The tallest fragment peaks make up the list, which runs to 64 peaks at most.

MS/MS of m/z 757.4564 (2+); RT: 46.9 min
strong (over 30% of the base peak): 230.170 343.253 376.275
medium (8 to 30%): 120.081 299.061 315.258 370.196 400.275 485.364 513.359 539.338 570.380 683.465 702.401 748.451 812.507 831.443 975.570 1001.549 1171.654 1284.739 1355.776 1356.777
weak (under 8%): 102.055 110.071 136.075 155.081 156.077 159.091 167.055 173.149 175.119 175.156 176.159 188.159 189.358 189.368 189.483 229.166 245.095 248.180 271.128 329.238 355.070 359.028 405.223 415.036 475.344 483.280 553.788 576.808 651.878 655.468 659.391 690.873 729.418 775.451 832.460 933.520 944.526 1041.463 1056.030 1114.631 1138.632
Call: (+229.16)-LGLGLEYYK(+229.16)
Chance of being right: 99%
Molecular formula: C67[13C]8H118N12[15N]2O18
Monoisotopic mass: 1512.8958 Da
Bond coverage: 8 of 8
From protein: Glutamate synthase (DQK91_01375, A0A6P1ZLE9)
Location: 248-256
Species: Oceanidesulfovibrio marinus
Stretches of unproven order: none
Fragment ions: 376.275 y1, 539.338 y2, 702.401 y3, 831.443 y4, 944.526 y5, 1001.549 y6, 1114.631 y7, 1171.654 y8, 343.253 b1, 400.275 b2, 513.359 b3, 570.380 b4, 683.465 b5, 812.507 b6, 975.570 b7, 1138.632 b8, 315.258 a1, 485.364 a3, 655.468 a5, 748.451 precursor-H2O++, 102.055 immonium E, 136.075 immonium Y, 230.170 cleaved tag

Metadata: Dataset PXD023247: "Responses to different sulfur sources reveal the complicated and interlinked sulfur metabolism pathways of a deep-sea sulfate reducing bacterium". Sample species: Oceanidesulfovibrio marinus. Digestion: trypsin. For these measurements the instrument was Q Exactive Plus and fragmentation was done by HCD.